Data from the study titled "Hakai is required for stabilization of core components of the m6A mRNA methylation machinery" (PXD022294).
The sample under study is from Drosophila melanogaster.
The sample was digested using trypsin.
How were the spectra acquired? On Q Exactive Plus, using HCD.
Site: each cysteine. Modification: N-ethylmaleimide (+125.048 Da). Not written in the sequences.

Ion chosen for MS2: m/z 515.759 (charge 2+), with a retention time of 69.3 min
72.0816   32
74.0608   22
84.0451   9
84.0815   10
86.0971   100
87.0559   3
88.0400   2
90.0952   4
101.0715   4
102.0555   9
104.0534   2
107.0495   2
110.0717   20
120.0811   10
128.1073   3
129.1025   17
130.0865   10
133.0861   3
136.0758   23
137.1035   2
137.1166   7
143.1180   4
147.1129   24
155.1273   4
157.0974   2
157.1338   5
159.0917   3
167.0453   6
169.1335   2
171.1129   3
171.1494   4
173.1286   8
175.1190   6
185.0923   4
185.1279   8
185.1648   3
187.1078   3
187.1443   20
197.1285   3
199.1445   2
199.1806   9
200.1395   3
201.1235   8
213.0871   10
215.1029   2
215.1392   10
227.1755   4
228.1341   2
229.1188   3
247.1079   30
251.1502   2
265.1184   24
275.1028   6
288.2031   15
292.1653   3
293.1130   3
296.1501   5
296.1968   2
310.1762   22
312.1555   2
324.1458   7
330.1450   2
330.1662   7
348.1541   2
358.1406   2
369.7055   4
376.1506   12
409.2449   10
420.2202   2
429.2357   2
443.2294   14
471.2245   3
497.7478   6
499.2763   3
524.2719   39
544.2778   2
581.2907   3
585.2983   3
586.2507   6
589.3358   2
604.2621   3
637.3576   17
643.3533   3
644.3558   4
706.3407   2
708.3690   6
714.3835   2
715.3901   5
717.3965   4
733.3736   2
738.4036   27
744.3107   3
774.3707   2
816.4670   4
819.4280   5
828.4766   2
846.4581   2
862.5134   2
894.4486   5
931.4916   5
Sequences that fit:
1. EYTLDVYK	99%
Intensity explained: 60% | Backbone bonds with an ion: 6 of 7 | Protein match: Tyrosine--tRNA ligase (TyrRS, Q9VV60) | Organism: Drosophila melanogaster
Peaks accounted for:
* 147.1129 = y1+
* 310.1762 = y2+
* 409.2449 = y3+
* 524.2719 = y4+
* 637.3576 = y5+
* 738.4036 = y6+
* 369.7055 = y6++
* 293.1130 = b2+
* 129.1025 = y1-H2O+
* 130.0865 = y1-NH3+
* 292.1653 = y2-H2O+
* 275.1028 = b2-H2O+
* 376.1506 = b3-H2O+
* 604.2621 = b5-H2O+
* 102.0555 = a1+
* 265.1184 = a2+
* 187.1078 = int DV-CO
* 187.1443 = int TL-CO
* 197.1285 = int TL-H2O
* 201.1235 = int LD-CO
* 215.1029 = int DV
* 215.1392 = int TL
* 229.1188 = int LD
* 312.1555 = int TLD-H2O
* 330.1662 = int TLD
* 429.2357 = int TLDV
* 72.0816 = Imm-V
* 74.0608 = Imm-T
* 84.0451 = Imm-E-H2O
* 84.0815 = Imm-K-NH3
* 86.0971 = Imm-L/I
* 88.0400 = Imm-D
* 136.0758 = Imm-Y